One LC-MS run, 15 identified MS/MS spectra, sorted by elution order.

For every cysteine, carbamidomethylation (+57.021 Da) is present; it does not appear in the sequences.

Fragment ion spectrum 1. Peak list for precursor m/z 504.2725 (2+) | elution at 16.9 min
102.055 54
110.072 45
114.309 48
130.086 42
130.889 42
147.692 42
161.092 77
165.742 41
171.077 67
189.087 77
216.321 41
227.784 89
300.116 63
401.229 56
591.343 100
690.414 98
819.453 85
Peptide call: TSEVTSQKK
Reliability: fairly high
Chemical formula: C41H74N12O17; Intensity explained: 67%; Species: Mus musculus; Precursor neutral mass: 1006.530 Da
Peak annotations:
102.055 54 E immonium
110.072 45 ?
114.309 48 ?
130.086 42 y1-NH3
130.889 42 ?
147.692 42 ?
161.092 77 a2
165.742 41 ?
171.077 67 b2-H2O
189.087 77 b2
216.321 41 ?
227.784 89 ?
300.116 63 b3-H2O
401.229 56 y7-H2O^2+
591.343 100 y5
690.414 98 y6
819.453 85 y7

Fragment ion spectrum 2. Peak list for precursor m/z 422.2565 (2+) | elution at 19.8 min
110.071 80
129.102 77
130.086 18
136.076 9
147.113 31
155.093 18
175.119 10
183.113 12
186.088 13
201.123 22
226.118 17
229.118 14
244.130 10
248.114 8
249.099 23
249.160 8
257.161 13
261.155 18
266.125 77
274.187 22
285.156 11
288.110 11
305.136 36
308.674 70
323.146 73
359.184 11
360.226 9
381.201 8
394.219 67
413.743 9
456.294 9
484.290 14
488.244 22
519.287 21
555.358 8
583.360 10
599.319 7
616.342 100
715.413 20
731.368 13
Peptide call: KGQGIVNK
Reliability: fairly high
Chemical formula: C36H66N12O11; Intensity explained: 22%; Species: Mus musculus; Precursor neutral mass: 842.498 Da
Peak annotations:
110.071 80 ?
129.102 77 y1-H2O
130.086 18 y1-NH3
136.076 9 ?
147.113 31 y1
155.093 18 ?
175.119 10 ?
183.113 12 ?
186.088 13 ?
201.123 22 ?
226.118 17 ?
229.118 14 ?
244.130 10 y2-NH3
248.114 8 ?
249.099 23 ?
249.160 8 ?
257.161 13 ?
261.155 18 y2
266.125 77 ?
274.187 22 ?
285.156 11 ?
288.110 11 ?
305.136 36 ?
308.674 70 ?
323.146 73 ?
359.184 11 ?
360.226 9 y3
381.201 8 ?
394.219 67 ?
413.743 9 p-NH3^2+
456.294 9 a5
484.290 14 b5
488.244 22 ?
519.287 21 ?
555.358 8 ?
583.360 10 b6
599.319 7 ?
616.342 100 ?
715.413 20 y7
731.368 13 ?

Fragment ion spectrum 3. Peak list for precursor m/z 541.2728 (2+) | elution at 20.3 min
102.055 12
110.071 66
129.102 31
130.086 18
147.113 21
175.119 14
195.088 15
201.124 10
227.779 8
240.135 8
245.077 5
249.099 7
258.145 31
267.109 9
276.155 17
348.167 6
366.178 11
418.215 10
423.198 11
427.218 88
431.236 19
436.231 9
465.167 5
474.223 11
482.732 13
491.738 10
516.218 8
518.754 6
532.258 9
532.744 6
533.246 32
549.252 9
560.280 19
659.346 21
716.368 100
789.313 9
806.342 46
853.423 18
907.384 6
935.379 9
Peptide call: VEHGVEGAQR
Reliability: high
Chemical formula: C44H72N16O16; Intensity explained: 60%; Species: Mus musculus; Precursor neutral mass: 1080.531 Da
Peak annotations:
102.055 12 E immonium
110.071 66 H immonium
129.102 31 ?
130.086 18 ?
147.113 21 ?
175.119 14 y1
195.088 15 internal HG
201.124 10 a2
227.779 8 ?
240.135 8 ?
245.077 5 ?
249.099 7 internal EH-H2O
258.145 31 ?
267.109 9 internal EH
276.155 17 ?
348.167 6 b3-H2O
366.178 11 b3
418.215 10 y8-H2O^2+
423.198 11 b4
427.218 88 y8^2+
431.236 19 y4
436.231 9 ?
465.167 5 ?
474.223 11 ?
482.732 13 y9-H2O^2+
491.738 10 y9^2+
516.218 8 ?
518.754 6 ?
532.258 9 ?
532.744 6 ?
533.246 32 ?
549.252 9 ?
560.280 19 y5
659.346 21 y6
716.368 100 y7
789.313 9 ?
806.342 46 ?
853.423 18 y8
907.384 6 ?
935.379 9 ?
Likely also present: RFNDGTDEK [z=2] - y1 147.113, y2 276.155, b4 533.246, y5 549.252, b7 806.342, b8 935.379

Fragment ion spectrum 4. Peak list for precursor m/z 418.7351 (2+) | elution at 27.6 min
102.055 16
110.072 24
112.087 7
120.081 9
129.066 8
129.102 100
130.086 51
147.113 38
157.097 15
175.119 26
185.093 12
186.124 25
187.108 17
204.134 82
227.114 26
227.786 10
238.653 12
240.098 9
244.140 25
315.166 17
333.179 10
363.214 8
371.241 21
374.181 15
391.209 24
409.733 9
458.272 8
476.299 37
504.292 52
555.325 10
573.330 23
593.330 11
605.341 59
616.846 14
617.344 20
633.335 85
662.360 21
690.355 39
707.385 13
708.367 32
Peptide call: SRFLEGK
Reliability: high
Chemical formula: C37H61N11O11; Intensity explained: 75%; Species: Mus musculus; Precursor neutral mass: 835.456 Da
Peak annotations:
102.055 16 E immonium
110.072 24 ?
112.087 7 R-NH3 immonium
120.081 9 F immonium
129.066 8 ?
129.102 100 y1-H2O
130.086 51 y1-NH3
147.113 38 y1
157.097 15 ?
175.119 26 ?
185.093 12 ?
186.124 25 y2-H2O
187.108 17 y2-NH3
204.134 82 y2
227.114 26 b2-NH3
227.786 10 ?
238.653 12 ?
240.098 9 ?
244.140 25 b2
315.166 17 y3-H2O
333.179 10 y3
363.214 8 a3
371.241 21 ?
374.181 15 b3-NH3
391.209 24 b3
409.733 9 p-H2O^2+
458.272 8 ?
476.299 37 a4
504.292 52 b4
555.325 10 ?
573.330 23 ?
593.330 11 y5
605.341 59 a5
616.846 14 ?
617.344 20 ?
633.335 85 b5
662.360 21 a6
690.355 39 b6
707.385 13 ?
708.367 32 ?

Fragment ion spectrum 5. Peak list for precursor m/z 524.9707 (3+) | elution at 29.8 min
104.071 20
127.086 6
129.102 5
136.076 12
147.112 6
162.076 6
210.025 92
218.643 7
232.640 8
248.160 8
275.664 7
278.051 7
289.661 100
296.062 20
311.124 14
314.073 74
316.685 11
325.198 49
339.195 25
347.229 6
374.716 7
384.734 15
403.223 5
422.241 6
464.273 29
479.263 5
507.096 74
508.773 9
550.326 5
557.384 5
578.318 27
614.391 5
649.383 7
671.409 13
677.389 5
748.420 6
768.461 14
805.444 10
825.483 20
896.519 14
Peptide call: VRAHNVAGPGGPIVTK
Reliability: high
Chemical formula: C69H117N23O19; Intensity explained: 45%; Species: Mus musculus; Precursor neutral mass: 1571.890 Da
Peak annotations:
104.071 20 ?
127.086 6 ?
129.102 5 y1-H2O
136.076 12 ?
147.112 6 y1
162.076 6 ?
210.025 92 ?
218.643 7 ?
232.640 8 b4^2+
248.160 8 y2
275.664 7 ?
278.051 7 ?
289.661 100 b5^2+
296.062 20 ?
311.124 14 ?
314.073 74 ?
316.685 11 ?
325.198 49 ?
339.195 25 b6^2+
347.229 6 y3
374.716 7 b7^2+
384.734 15 y8^2+
403.223 5 b8^2+
422.241 6 internal PGGPI
464.273 29 b4
479.263 5 ?
507.096 74 ?
508.773 9 b11^2+
550.326 5 ?
557.384 5 ?
578.318 27 b5
614.391 5 y6
649.383 7 ?
671.409 13 y7
677.389 5 b6
748.420 6 b7
768.461 14 y8
805.444 10 b8
825.483 20 y9
896.519 14 y10

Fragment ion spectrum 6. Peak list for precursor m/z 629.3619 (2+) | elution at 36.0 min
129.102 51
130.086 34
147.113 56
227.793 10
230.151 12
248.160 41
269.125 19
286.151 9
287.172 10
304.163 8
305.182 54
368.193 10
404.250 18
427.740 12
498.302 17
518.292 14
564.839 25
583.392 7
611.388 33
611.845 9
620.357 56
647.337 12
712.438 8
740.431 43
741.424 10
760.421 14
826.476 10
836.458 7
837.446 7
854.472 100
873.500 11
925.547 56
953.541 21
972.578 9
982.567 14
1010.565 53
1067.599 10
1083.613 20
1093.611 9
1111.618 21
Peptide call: ERVIIENVGTK
Reliability: high
Chemical formula: C54H96N16O18; Intensity explained: 94%; Species: Mus musculus; Precursor neutral mass: 1256.709 Da
Peak annotations:
129.102 51 y1-H2O
130.086 34 y1-NH3
147.113 56 y1
227.793 10 ?
230.151 12 y2-H2O
248.160 41 y2
269.125 19 b2-NH3
286.151 9 b2
287.172 10 y3-H2O
304.163 8 ?
305.182 54 y3
368.193 10 b3-NH3
404.250 18 y4
427.740 12 b7^2+
498.302 17 b4
518.292 14 y5
564.839 25 y10^2+
583.392 7 a5
611.388 33 b5
611.845 9 ?
620.357 56 p-H2O^2+
647.337 12 y6
712.438 8 a6
740.431 43 b6
741.424 10 ?
760.421 14 y7
826.476 10 a7
836.458 7 b7-H2O
837.446 7 b7-NH3
854.472 100 b7
873.500 11 y8
925.547 56 a8
953.541 21 b8
972.578 9 y9
982.567 14 a9
1010.565 53 b9
1067.599 10 ?
1083.613 20 a10
1093.611 9 ?
1111.618 21 b10

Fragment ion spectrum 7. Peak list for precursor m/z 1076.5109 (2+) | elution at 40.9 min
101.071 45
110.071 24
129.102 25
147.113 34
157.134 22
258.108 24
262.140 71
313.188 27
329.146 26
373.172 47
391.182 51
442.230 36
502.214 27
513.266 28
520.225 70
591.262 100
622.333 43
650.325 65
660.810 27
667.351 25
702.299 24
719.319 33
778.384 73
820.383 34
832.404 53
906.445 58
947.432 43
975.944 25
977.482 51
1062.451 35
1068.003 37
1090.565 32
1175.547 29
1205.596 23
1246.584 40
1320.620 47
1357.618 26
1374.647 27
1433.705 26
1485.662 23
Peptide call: ALQEAHQQALDDLQAEEDK
Reliability: high
Chemical formula: C89H142N26O36; Intensity explained: 98%; Precursor neutral mass: 2151.007 Da
Peak annotations:
101.071 45 Q immonium
110.071 24 H immonium
129.102 25 y1-H2O
147.113 34 y1
157.134 22 a2
258.108 24 internal QE
262.140 71 y2
313.188 27 b3
329.146 26 internal QEA
373.172 47 y3-H2O
391.182 51 y3
442.230 36 b4
502.214 27 y4-H2O
513.266 28 b5
520.225 70 y4
591.262 100 y5
622.333 43 a6
650.325 65 b6
660.810 27 b12^2+
667.351 25 ?
702.299 24 y6-NH3
719.319 33 y6
778.384 73 b7
820.383 34 y14^2+
832.404 53 y7
906.445 58 b8
947.432 43 y8
975.944 25 y17-NH3^2+
977.482 51 b9
1062.451 35 y9
1068.003 37 p-NH3^2+
1090.565 32 b10
1175.547 29 y10
1205.596 23 b11
1246.584 40 y11
1320.620 47 b12
1357.618 26 y12-NH3
1374.647 27 y12
1433.705 26 b13
1485.662 23 y13-NH3

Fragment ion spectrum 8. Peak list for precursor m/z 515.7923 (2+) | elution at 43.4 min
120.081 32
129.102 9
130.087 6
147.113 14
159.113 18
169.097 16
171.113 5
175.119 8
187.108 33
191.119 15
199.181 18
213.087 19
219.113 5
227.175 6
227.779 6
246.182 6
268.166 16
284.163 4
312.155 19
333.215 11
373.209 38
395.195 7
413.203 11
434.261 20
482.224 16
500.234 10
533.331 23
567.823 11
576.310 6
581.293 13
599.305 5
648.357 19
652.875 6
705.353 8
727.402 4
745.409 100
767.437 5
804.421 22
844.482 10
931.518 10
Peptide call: VSVPDVTSVK
Reliability: high
Chemical formula: C45H79N11O16; Intensity explained: 69%; Species: Mus musculus; Precursor neutral mass: 1029.570 Da
Peak annotations:
120.081 32 ?
129.102 9 y1-H2O
130.087 6 y1-NH3
147.113 14 y1
159.113 18 a2
169.097 16 b2-H2O
171.113 5 ?
175.119 8 ?
187.108 33 b2
191.119 15 ?
199.181 18 ?
213.087 19 internal PD
219.113 5 ?
227.175 6 ?
227.779 6 ?
246.182 6 y2
268.166 16 b3-H2O
284.163 4 internal SVP
312.155 19 internal VPD
333.215 11 y3
373.209 38 y7^2+
395.195 7 ?
413.203 11 internal PDVT
434.261 20 y4
482.224 16 ?
500.234 10 internal PDVTS
533.331 23 y5
567.823 11 ?
576.310 6 ?
581.293 13 ?
599.305 5 internal PDVTSV
648.357 19 y6
652.875 6 ?
705.353 8 ?
727.402 4 y7-H2O
745.409 100 y7
767.437 5 ?
804.421 22 ?
844.482 10 y8
931.518 10 y9

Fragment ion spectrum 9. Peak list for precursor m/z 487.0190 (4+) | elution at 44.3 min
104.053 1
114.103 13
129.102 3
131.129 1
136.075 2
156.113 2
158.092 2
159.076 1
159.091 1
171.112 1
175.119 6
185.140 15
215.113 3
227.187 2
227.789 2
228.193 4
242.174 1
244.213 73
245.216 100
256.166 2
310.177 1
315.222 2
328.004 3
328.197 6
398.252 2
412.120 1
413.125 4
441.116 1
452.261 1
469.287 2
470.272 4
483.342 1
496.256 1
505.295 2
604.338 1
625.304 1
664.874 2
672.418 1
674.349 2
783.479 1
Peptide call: LRAGISGKPEPTIEWYK
Reliability: fairly high
Chemical formula: C90H141N23O25; Intensity explained: 9%; Species: Mus musculus; Precursor neutral mass: 1944.047 Da
Peak annotations:
104.053 1 ?
114.103 13 ?
129.102 3 y1-H2O
131.129 1 ?
136.075 2 Y immonium
156.113 2 ?
158.092 2 ?
159.076 1 ?
159.091 1 W immonium
171.112 1 ?
175.119 6 ?
185.140 15 ?
215.113 3 ?
227.187 2 ?
227.789 2 ?
228.193 4 ?
242.174 1 ?
244.213 73 ?
245.216 100 ?
256.166 2 b5^2+
310.177 1 y2
315.222 2 ?
328.004 3 ?
328.197 6 b7^2+
398.252 2 b4
412.120 1 ?
413.125 4 ?
441.116 1 ?
452.261 1 ?
469.287 2 ?
470.272 4 ?
483.342 1 ?
496.256 1 y3
505.295 2 b10^2+
604.338 1 b12^2+
625.304 1 y4
664.874 2 ?
672.418 1 ?
674.349 2 y11^2+
783.479 1 b8

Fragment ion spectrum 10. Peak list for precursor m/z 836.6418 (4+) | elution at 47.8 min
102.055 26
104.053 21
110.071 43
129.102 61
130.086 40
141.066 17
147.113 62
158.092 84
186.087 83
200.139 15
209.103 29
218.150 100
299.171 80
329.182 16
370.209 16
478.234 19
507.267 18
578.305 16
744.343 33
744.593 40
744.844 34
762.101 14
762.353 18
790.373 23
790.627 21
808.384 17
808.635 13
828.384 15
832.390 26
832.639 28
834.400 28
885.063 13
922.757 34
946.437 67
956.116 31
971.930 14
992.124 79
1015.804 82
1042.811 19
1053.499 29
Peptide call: NALAHALQSSRHDCDLLREQYEEEMEAK
Reliability: fairly high
Chemical formula: C138H219N43O50S2; Intensity explained: 88%; Species: Mus musculus; Precursor neutral mass: 3342.538 Da
Peak annotations:
102.055 26 E immonium
104.053 21 M immonium
110.071 43 H immonium
129.102 61 y1-H2O
130.086 40 y1-NH3
141.066 17 ?
147.113 62 y1
158.092 84 a2
186.087 83 b2
200.139 15 y2-H2O
209.103 29 internal AH
218.150 100 y2
299.171 80 b3
329.182 16 y3-H2O
370.209 16 b4
478.234 19 y4
507.267 18 b5
578.305 16 b6
744.343 33 ?
744.593 40 ?
744.844 34 ?
762.101 14 y25^4+
762.353 18 y25^4+ isotope
790.373 23 y26^4+
790.627 21 y26^4+ isotope
808.384 17 ?
808.635 13 ?
828.384 15 ?
832.390 26 p-NH3^4+
832.639 28 p-NH3^4+ isotope
834.400 28 y13^2+
885.063 13 y21^3+
922.757 34 y22^3+
946.437 67 y23^3+
956.116 31 b24^3+
971.930 14 y15^2+
992.124 79 y24^3+
1015.804 82 y25^3+
1042.811 19 b26^3+
1053.499 29 y26^3+

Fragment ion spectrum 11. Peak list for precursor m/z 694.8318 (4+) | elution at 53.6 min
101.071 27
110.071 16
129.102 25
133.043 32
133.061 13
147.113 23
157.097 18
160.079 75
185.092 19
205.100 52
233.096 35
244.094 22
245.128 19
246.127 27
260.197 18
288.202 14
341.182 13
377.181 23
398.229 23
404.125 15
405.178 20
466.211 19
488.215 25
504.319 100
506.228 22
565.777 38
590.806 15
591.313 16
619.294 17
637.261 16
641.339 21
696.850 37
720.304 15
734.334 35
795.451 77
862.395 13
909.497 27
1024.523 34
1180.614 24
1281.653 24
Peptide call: MTPSGYTLDQCIQTGVDNPGHPFIK
Reliability: fairly high
Chemical formula: C121H186N32O39S2; Intensity explained: 70%; Species: Mus musculus; Precursor neutral mass: 2775.298 Da
Peak annotations:
101.071 27 Q immonium
110.071 16 H immonium
129.102 25 y1-H2O
133.043 32 C(cam) immonium
133.061 13 ?
147.113 23 y1
157.097 18 internal GV
160.079 75 ?
185.092 19 internal PS
205.100 52 a2
233.096 35 b2
244.094 22 internal DQ
245.128 19 internal PF
246.127 27 ?
260.197 18 y2
288.202 14 ?
341.182 13 ?
377.181 23 ?
398.229 23 y7^2+
404.125 15 internal DQC
405.178 20 internal PSGY
466.211 19 ?
488.215 25 ?
504.319 100 y4
506.228 22 internal PSGYT
565.777 38 ?
590.806 15 y11^2+
591.313 16 ?
619.294 17 ?
637.261 16 b6
641.339 21 y12^2+
696.850 37 y13-NH3^2+
720.304 15 b7-H2O
734.334 35 ?
795.451 77 y7
862.395 13 ?
909.497 27 y8
1024.523 34 y9
1180.614 24 y11
1281.653 24 y12

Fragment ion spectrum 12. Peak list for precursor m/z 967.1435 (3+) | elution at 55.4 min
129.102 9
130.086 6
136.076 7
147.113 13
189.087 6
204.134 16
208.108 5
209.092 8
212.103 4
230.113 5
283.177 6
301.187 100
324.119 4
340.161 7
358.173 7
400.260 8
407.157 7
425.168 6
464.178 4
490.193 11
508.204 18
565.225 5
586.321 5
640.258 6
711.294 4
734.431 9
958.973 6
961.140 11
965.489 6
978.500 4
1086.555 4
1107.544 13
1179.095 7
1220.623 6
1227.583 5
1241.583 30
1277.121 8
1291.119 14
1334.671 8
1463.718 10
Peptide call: QPDTTGGAEITGYYVNYREVVGEVPGK
Reliability: fairly high
Chemical formula: C128H195N33O44; Intensity explained: 68%; Species: Mus musculus; Precursor neutral mass: 2898.409 Da
Peak annotations:
129.102 9 y1-H2O
130.086 6 y1-NH3
136.076 7 Y immonium
147.113 13 y1
189.087 6 ?
204.134 16 y2
208.108 5 b2-H2O
209.092 8 b2-NH3
212.103 4 ?
230.113 5 ?
283.177 6 y3-H2O
301.187 100 y3
324.119 4 b3-NH3
340.161 7 ?
358.173 7 ?
400.260 8 y4
407.157 7 ?
425.168 6 b4-NH3
464.178 4 ?
490.193 11 ?
508.204 18 ?
565.225 5 ?
586.321 5 y6
640.258 6 b7-NH3
711.294 4 b8-NH3
734.431 9 ?
958.973 6 ?
961.140 11 p-H2O^3+
965.489 6 y17^2+
978.500 4 ?
1086.555 4 y19^2+
1107.544 13 ?
1179.095 7 y22^2+
1220.623 6 y23-H2O^2+
1227.583 5 ?
1241.583 30 b23-H2O^2+
1277.121 8 ?
1291.119 14 b24-H2O^2+
1334.671 8 ?
1463.718 10 ?

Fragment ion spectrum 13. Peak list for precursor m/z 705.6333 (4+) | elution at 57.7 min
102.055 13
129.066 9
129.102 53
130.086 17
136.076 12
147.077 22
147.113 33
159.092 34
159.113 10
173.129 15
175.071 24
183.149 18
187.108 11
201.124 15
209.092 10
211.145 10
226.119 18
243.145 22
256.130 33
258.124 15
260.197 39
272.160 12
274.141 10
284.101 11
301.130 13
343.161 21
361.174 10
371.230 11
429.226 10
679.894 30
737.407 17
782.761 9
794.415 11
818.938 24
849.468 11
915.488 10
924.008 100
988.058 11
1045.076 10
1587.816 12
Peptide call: SSVSLAWNKPIYDGGAPVRGYVIELK
Reliability: fairly high
Chemical formula: C130H203N33O37; Intensity explained: 94%; Species: Mus musculus; Precursor neutral mass: 2818.504 Da
Peak annotations:
102.055 13 E immonium
129.066 9 internal GA
129.102 53 y1-H2O
130.086 17 y1-NH3
136.076 12 Y immonium
147.077 22 a2
147.113 33 y1
159.092 34 W immonium
159.113 10 internal SV-CO
173.129 15 internal SL-CO
175.071 24 b2
183.149 18 internal PI-CO
187.108 11 internal SV
201.124 15 internal SL
209.092 10 ?
211.145 10 internal PI
226.119 18 internal GAP
243.145 22 internal NK
256.130 33 b3-H2O
258.124 15 internal AW
260.197 39 y2
272.160 12 internal SLA
274.141 10 b3
284.101 11 ?
301.130 13 internal WN
343.161 21 b4-H2O
361.174 10 b4
371.230 11 y3-H2O
429.226 10 internal WNK
679.894 30 y13^2+
737.407 17 y14^2+
782.761 9 y21^3+
794.415 11 ?
818.938 24 y15^2+
849.468 11 y23^3+
915.488 10 y17-NH3^2+
924.008 100 y17^2+
988.058 11 y18^2+
1045.076 10 y19^2+
1587.816 12 ?

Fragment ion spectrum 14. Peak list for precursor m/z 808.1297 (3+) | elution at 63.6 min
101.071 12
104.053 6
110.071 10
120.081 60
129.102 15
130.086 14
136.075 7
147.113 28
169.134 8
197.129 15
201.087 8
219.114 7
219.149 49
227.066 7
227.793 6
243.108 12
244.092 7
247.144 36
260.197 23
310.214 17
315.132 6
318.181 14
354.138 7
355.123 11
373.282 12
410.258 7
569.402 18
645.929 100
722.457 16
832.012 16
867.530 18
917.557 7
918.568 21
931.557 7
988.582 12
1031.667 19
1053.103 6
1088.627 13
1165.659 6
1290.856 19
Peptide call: VFAENQAGLSDPRELLLPVLIK
Reliability: high
Chemical formula: C111H184N28O32; Intensity explained: 83%; Species: Mus musculus; Precursor neutral mass: 2421.367 Da
Peak annotations:
101.071 12 Q immonium
104.053 6 ?
110.071 10 ?
120.081 60 F immonium
129.102 15 y1-H2O
130.086 14 y1-NH3
136.075 7 ?
147.113 28 y1
169.134 8 internal PV-CO
197.129 15 internal PV
201.087 8 internal AE
219.114 7 internal FA
219.149 49 a2
227.066 7 ?
227.793 6 ?
243.108 12 internal NQ
244.092 7 internal EN
247.144 36 b2
260.197 23 y2
310.214 17 internal LPV
315.132 6 internal AEN
318.181 14 b3
354.138 7 ?
355.123 11 ?
373.282 12 y3
410.258 7 ?
569.402 18 y5
645.929 100 y11^2+
722.457 16 internal PRELLL
832.012 16 y15^2+
867.530 18 y16^2+
917.557 7 ?
918.568 21 ?
931.557 7 y17^2+
988.582 12 y18^2+
1031.667 19 ?
1053.103 6 y19^2+
1088.627 13 y20^2+
1165.659 6 ?
1290.856 19 y11

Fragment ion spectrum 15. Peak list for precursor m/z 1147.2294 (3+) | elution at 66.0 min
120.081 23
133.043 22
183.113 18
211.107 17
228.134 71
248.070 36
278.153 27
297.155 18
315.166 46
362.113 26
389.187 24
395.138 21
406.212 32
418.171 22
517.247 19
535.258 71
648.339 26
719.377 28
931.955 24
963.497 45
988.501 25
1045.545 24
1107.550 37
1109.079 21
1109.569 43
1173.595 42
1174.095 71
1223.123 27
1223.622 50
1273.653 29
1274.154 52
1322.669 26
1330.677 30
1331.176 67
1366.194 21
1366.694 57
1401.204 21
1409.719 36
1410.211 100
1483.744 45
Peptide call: INSCFSANTVEQIIENLRQDGSPFAIEQMK
Reliability: high
Chemical formula: C147H235N41O50S2; Intensity explained: 88%; Species: Mus musculus; Precursor neutral mass: 3438.666 Da
Peak annotations:
120.081 23 F immonium
133.043 22 C(cam) immonium
183.113 18 ?
211.107 17 b2-NH3
228.134 71 b2
248.070 36 internal SC
278.153 27 y2
297.155 18 b3-H2O
315.166 46 b3
362.113 26 internal NSC
389.187 24 y3-NH3
395.138 21 internal SCF
406.212 32 y3
418.171 22 ?
517.247 19 y4-H2O
535.258 71 y4
648.339 26 y5
719.377 28 y6
931.955 24 y16^2+
963.497 45 y8
988.501 25 y17^2+
1045.545 24 ?
1107.550 37 y10
1109.079 21 y19^2+
1109.569 43 ?
1173.595 42 y20^2+
1174.095 71 y20^2+ isotope
1223.123 27 y21^2+
1223.622 50 y21^2+ isotope
1273.653 29 y22^2+
1274.154 52 y22^2+ isotope
1322.669 26 ?
1330.677 30 y23^2+
1331.176 67 y23^2+ isotope
1366.194 21 y24^2+
1366.694 57 y24^2+ isotope
1401.204 21 y25-NH3^2+
1409.719 36 y25^2+
1410.211 100 y25^2+ isotope
1483.744 45 ?

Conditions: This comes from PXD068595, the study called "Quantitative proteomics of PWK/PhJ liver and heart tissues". Source species: Mus musculus. The enzyme used for digestion was trypsin. Recorded with HCD fragmentation (instrument: Orbitrap Exploris 480).